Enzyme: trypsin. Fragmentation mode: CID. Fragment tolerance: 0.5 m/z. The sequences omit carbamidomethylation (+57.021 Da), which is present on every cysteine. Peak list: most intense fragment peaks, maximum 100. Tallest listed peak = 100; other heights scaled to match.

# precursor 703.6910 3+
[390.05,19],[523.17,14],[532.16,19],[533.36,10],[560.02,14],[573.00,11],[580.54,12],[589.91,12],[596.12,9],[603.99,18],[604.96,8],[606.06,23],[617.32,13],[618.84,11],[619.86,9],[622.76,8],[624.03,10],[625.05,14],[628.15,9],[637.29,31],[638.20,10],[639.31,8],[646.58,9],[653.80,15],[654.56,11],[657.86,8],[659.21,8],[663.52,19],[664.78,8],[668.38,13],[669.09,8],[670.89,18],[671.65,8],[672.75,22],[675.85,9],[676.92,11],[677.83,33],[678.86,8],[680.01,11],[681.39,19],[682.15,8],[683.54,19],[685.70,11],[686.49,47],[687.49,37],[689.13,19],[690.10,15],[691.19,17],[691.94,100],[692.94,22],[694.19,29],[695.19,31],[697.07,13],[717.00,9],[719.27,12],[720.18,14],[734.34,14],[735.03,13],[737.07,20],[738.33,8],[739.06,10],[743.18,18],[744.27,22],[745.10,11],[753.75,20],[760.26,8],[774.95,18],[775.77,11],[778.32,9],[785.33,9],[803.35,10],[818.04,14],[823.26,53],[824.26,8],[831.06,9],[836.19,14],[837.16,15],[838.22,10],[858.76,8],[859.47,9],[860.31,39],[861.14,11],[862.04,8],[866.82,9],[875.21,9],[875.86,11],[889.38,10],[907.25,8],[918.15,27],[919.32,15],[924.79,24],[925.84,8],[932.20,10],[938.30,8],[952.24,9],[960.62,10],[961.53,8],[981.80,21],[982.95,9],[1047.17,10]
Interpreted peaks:
| m/z | ion |
|---|---|
| 390.05 | b3 |
| 532.16 | b9(2+) |
| 603.99 | y5 |
| 604.96 | y5 13C |
| 624.03 | b5 |
| 637.29 | y11(2+) |
| 677.83 | y12-H2O(2+) |
| 686.49 | y12(2+) |
| 737.07 | b6 |
| 743.18 | y13(2+) |
| 831.06 | y7 |
| 836.19 | b7 |
| 860.31 | y15(2+) |
| 918.15 | y8 |
| 919.32 | y8 13C |
Hits:
1. ELM[Oxidation]AYLVNLQSNLDEVNK (confidence 99%)
Modified residues: oxidation on M3
Molecular formula: C91H149N23O32S
Theoretical neutral mass: 2108.0460 Da
Precursor mass error: +2.5 ppm
Intensity explained: 21%
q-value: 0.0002
Measured neutral mass: 2108.051 Da
Order taken from the database: E1-M3, A4-Y5, N8-L9, N12-L13, D14-K18